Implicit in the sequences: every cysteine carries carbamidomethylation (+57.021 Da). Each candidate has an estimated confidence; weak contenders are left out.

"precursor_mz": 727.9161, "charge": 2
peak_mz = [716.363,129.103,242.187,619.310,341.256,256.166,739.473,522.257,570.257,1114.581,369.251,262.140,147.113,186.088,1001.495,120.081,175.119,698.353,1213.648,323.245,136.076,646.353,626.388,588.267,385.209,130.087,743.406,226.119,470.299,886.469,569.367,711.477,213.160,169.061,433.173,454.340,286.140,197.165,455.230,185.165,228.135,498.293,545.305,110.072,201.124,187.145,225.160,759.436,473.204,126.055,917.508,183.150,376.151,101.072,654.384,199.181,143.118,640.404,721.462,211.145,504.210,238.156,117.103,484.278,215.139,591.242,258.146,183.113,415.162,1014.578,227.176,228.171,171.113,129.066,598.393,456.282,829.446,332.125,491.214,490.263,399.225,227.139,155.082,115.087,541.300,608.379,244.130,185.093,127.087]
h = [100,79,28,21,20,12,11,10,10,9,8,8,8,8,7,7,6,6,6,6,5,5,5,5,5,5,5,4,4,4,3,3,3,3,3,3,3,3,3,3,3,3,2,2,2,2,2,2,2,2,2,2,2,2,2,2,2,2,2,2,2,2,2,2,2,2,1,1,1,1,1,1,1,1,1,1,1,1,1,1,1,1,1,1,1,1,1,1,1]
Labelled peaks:
147.113 y1 +K
262.140 y2 +D
522.257 y4 +PY
619.310 y5 +P
716.363 y6 +P
829.446 y7 +I
886.469 y8 +G
1001.495 y9 +D
1114.581 y10 +L
1213.648 y11 +V
242.187 b2 +LK
341.256 b3 +V
454.340 b4 +L
569.367 b5 +D
626.388 b6 +G
739.473 b7 +I
129.103 y1-H2O
130.087 y1-NH3
244.130 y2-H2O
698.353 y6-H2O
225.160 b2-NH3
323.245 b3-H2O
608.379 b6-H2O
721.462 b7-H2O
646.353 b12-NH3 2+
598.393 a6
711.477 a7
143.118 GI-CO internal
171.113 GI internal
183.150 IP-CO internal
185.165 VL-CO internal
211.145 IP internal
213.160 VL internal
228.171 KV internal
286.140 LDG internal
376.151 PYD internal
385.209 VLDG internal
399.225 LDGI internal
455.230 PPPY internal
456.282 KVLD internal
473.204 PPYD internal
570.257 PPPYD internal
136.076 immonium Y
Matches:
1. LKVLDGIPPPYDK [99%]
Modifications: none | Molecular formula: C69H111N15O19 | Monoisotopic mass: 1453.8181 Da | Explained intensity: 76% | Bond coverage: 10 of 12 | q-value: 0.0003

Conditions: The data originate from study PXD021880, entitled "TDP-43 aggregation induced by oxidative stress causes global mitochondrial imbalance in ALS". Organism: Mus musculus. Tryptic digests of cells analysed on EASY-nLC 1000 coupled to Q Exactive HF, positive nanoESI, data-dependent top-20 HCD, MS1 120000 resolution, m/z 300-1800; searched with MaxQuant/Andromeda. Proteins were subjected to digestion with trypsin. The experiment used Q Exactive HF as its mass spectrometer. Fragment peaks have been charge-reduced to 1+ wherever their charge could be determined.